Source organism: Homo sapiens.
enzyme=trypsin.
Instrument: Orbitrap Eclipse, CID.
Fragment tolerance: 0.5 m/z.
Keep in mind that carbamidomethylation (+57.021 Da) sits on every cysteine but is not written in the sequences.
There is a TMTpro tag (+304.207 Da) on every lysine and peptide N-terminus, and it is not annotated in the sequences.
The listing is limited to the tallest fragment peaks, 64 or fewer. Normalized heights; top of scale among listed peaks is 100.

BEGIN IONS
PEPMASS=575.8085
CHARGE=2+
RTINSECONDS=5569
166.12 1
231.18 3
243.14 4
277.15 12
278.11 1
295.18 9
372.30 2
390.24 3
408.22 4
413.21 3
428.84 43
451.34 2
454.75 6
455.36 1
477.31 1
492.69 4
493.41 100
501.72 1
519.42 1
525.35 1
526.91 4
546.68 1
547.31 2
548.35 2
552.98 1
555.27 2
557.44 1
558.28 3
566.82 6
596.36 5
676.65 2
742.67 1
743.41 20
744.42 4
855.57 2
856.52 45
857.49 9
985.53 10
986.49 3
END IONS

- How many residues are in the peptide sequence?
  7 residues.

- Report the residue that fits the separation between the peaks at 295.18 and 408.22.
  The peaks are 113.04 apart, matching leucine or isoleucine (L/I) with residue mass 113.08.

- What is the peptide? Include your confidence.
    GYAFIEF - 99%

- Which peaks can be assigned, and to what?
  166.12	y1
277.15	y2-H2O
295.18	y2
390.24	y3-H2O
408.22	y3
525.35	b2
566.82	prec-H2O++
596.36	b3
743.41	b4
744.42	b4 iso1
856.52	b5
857.49	b5 iso1
985.53	b6
986.49	b6 iso1

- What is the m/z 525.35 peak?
  m/z 525.35, ion b2, the first 2 residues (GY), charge 1+.

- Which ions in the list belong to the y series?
  y1, y2 and y3.

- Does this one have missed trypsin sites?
  Missed cleavages: none.